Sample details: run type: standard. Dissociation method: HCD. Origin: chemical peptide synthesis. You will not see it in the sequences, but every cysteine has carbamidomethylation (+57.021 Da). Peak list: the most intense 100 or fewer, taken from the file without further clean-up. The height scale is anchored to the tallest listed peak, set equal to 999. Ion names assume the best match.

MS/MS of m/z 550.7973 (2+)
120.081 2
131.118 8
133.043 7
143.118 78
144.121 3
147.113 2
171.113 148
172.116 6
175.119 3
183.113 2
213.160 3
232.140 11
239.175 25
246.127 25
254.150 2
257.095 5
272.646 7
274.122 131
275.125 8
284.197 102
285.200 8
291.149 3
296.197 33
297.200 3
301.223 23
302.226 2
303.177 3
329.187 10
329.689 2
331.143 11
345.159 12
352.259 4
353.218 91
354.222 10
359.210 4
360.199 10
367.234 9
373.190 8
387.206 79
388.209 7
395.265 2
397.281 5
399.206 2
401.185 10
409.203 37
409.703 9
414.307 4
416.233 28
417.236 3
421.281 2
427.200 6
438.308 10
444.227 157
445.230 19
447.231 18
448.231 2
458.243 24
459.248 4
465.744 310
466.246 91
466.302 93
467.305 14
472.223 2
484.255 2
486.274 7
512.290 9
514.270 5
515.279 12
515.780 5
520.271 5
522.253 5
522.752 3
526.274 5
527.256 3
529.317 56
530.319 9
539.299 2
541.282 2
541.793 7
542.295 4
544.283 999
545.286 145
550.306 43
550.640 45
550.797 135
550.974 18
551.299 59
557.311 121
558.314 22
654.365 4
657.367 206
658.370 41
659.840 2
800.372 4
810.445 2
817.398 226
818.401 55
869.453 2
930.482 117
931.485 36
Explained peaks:
175.119 y1 +R
232.140 y2 +G
303.177 y3 +A
360.199 y4 +G
447.231 y5 +S
544.283 y6 +P
272.646 y6^2
657.367 y7 +I
329.187 y7^2
817.398 y8 +C
409.203 y8^2
930.482 y9 +L
465.744 y9^2
515.279 y10^2 +V
171.113 b2 +AV
284.197 b3 +L
444.227 b4 +C
557.311 b5 +I
654.365 b6 +P
869.453 b9 +SGA
526.274 y6-H2O
527.256 y6-NH3
800.372 y8-NH3
539.299 b5-H2O
143.118 a2
416.233 a4
529.317 a5
541.793 prec-H2O^2
550.797 prec^2
213.160 internal-VL
246.127 internal-LC-CO
274.122 internal-LC
373.190 internal-VLC
387.206 internal-LCI
484.255 internal-LCIP
486.274 internal-VLCI
133.043 imm(C(cam))
144.121 a2+i
172.116 b2+i
275.125 internal-LC+i
285.200 b3+i
329.689 y7^2+i
388.209 internal-LCI+i
409.703 y8^2+i
417.236 a4+i
445.230 b4+i
448.231 y5+i
466.246 y9^2+i
515.780 y10^2+i
530.319 a5+i
542.295 prec-H2O^2+i
545.286 y6+i
551.299 prec^2+i
558.314 b5+i
658.370 y7+i
818.401 y8+i
931.485 y9+i
Rank 1: AVLCIPSGAGR 99%
Mass error: -0.7 ppm | Observed mass: 1099.580 Da | Order not fixed by the main ion series: none